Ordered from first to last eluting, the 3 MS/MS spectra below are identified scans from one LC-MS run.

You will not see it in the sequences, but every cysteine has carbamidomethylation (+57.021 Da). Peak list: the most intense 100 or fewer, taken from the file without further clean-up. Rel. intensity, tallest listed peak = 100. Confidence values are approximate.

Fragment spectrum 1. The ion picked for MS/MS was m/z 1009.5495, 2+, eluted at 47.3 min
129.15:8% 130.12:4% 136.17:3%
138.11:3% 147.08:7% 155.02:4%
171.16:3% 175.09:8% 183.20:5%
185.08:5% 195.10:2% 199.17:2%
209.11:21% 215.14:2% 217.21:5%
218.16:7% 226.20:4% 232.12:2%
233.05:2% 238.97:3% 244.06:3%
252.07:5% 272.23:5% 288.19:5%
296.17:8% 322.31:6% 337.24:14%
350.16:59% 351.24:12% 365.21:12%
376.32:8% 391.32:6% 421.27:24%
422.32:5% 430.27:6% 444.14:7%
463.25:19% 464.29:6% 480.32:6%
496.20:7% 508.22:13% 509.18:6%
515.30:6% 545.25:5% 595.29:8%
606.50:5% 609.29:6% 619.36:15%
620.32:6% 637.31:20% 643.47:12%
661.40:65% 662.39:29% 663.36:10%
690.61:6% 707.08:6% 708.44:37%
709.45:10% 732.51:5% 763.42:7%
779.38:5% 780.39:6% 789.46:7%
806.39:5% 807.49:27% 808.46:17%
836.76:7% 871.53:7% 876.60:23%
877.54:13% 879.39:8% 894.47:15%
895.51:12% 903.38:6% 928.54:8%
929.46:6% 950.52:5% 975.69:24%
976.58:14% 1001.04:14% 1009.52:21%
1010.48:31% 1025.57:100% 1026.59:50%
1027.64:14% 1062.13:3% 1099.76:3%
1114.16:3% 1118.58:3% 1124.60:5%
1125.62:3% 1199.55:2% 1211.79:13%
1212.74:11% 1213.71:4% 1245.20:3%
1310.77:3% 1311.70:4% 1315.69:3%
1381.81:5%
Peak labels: 147.08 = y1 +K; 218.16 = y2 +A; 376.32 = y4 +GT; 463.25 = y5 +S; 661.40 = y7 +PT; 871.53 = y9 +PI; 928.54 = y10 +G; 1025.57 = y11 +P; 1124.60 = y12 +V; 1211.79 = y13 +S; 1310.77 = y14 +V; 1381.81 = y15 +A; 350.16 = b3 +VLH; 421.27 = b4 +A; 508.22 = b5 +S; 637.31 = b6 +E; 708.44 = b7 +A; 807.49 = b8 +V; 894.47 = b9 +S; 129.15 = y1-H2O; 195.10 = b2-H2O; 619.36 = b6-H2O; 789.46 = b8-H2O; 876.60 = b9-H2O; 185.08 = a2; 322.31 = a3; 480.32 = a5; 609.29 = a6; 779.38 = a8; 351.24 = b3 13C; 422.32 = b4 13C; 464.29 = y5 13C; 662.39 = y7 13C; 709.45 = b7 13C; 808.46 = b8 13C; 877.54 = b9-H2O 13C; 929.46 = y10 13C; 1026.59 = y11 13C; 1125.62 = y12 13C; 1212.74 = y13 13C
Best candidate: VLHASEAVSVPGPIPTSGTAK
Probability correct: 0.99
Chemical formula: C89H148N24O29
Theoretical neutral mass: 2017.0844 Da
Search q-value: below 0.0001
Neutral mass: 2017.084 Da

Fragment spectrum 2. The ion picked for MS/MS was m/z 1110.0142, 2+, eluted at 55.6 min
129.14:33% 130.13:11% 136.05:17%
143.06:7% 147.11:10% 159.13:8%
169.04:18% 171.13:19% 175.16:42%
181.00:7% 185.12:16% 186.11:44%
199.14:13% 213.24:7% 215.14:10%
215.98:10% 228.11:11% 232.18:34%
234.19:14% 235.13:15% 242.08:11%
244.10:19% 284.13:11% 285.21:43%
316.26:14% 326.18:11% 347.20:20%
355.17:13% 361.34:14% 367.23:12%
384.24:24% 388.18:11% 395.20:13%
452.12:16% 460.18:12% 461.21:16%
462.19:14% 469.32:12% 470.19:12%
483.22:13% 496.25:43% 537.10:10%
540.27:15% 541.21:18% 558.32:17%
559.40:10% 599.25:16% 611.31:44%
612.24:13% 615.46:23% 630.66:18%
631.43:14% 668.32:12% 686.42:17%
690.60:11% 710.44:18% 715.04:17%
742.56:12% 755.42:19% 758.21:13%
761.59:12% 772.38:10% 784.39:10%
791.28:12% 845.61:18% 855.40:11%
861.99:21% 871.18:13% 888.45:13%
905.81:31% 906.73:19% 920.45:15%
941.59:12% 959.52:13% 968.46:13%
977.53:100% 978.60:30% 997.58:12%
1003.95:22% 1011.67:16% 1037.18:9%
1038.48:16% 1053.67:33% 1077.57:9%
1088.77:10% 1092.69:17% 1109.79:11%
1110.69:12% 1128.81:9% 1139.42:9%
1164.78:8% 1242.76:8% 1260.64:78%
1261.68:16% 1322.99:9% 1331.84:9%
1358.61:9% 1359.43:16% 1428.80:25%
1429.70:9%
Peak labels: 175.16 = y1 +R; 232.18 = y2 +G; 395.20 = y3 +Y; 496.25 = y4 +T; 611.31 = y5 +D; 710.44 = y6 +V; 920.45 = y8 +PL; 977.53 = y9 +G; 1092.69 = y10 +D; 1260.64 = y12 +PA; 1428.80 = y14 +PA; 715.04 = y14++; 791.28 = b10; 888.45 = b11 +P; 215.14 = y2-NH3; 1242.76 = y12-H2O; 171.13 = b2-H2O; 228.11 = b3-H2O; 558.32 = b7-H2O; 1038.48 = b13-H2O; 959.52 = b12 or y9-H2O; 136.05 = imm. Y; 612.24 = y5 13C; 978.60 = y9 13C; 1261.68 = y12 13C; 1429.70 = y14 13C
Best candidate: STGDGSAGASPAPADGPLVDTYGR
Probability correct: 0.99
Chemical formula: C92H143N27O37
Theoretical neutral mass: 2218.0138 Da
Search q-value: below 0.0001
Neutral mass: 2218.014 Da

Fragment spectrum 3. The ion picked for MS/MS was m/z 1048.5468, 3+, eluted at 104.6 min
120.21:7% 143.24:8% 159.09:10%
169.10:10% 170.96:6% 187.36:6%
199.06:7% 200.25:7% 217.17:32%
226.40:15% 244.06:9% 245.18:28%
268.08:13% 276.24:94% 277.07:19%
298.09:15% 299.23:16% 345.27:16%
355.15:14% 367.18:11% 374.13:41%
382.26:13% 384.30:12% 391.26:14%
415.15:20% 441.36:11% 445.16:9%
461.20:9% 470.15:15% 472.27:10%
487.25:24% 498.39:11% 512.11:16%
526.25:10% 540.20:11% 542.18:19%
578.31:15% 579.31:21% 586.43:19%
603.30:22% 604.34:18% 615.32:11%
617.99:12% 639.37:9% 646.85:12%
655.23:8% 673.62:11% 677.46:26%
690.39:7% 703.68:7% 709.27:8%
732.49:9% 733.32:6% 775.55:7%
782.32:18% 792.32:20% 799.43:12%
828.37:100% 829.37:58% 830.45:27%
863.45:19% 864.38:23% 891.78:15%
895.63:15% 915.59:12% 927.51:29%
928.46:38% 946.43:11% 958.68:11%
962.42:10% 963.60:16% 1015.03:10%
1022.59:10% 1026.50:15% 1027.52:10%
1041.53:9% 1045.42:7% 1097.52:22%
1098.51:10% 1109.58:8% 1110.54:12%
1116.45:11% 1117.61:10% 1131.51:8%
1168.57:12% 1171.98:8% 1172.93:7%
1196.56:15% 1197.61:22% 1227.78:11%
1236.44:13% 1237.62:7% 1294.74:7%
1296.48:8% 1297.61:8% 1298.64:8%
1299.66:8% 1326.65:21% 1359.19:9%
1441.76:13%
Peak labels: 276.24 = y2 +TR; 391.26 = y3 +D; 603.30 = y5 +PD; 828.37 = y7 +PQ; 927.51 = y8 +V; 1026.50 = y9 +V; 1097.52 = y10 +A; 1168.57 = y11 +A; 1297.61 = y12 +E; 1171.98 = y22++; 1236.44 = y23++ +E; 1109.58 = b21++; 374.13 = y3-NH3; 169.10 = b2-H2O; 1015.03 = b19-H2O++; 159.09 = a2; 120.21 = imm. F; 829.37 = y7 13C; 1027.52 = y9 13C; 1098.51 = y10 13C
Best candidate: VSPFELESVLIEHPAVVEAAVVPQPDDTR
Probability correct: 0.90
Chemical formula: C141H223N35O46
Theoretical neutral mass: 3142.6186 Da
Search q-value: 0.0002
Neutral mass: 3142.619 Da

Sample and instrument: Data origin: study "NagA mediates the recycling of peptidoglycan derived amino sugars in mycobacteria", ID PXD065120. Source organism: Mycolicibacterium smegmatis. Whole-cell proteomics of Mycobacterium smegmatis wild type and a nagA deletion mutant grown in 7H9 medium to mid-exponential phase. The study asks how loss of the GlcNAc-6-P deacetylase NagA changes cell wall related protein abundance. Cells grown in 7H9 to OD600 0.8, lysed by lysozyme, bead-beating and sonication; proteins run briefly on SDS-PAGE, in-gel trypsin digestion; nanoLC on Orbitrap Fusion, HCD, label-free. Sample details: material: whole cells; medium: Middlebrook 7H9; time: mid-exponential phase (OD600 0.8); genotype: nagA deletion mutant. Proteins were cut into peptides with trypsin. The experiment used Orbitrap Fusion as its mass spectrometer. The fragment scans are low resolution (about ±0.5 m/z).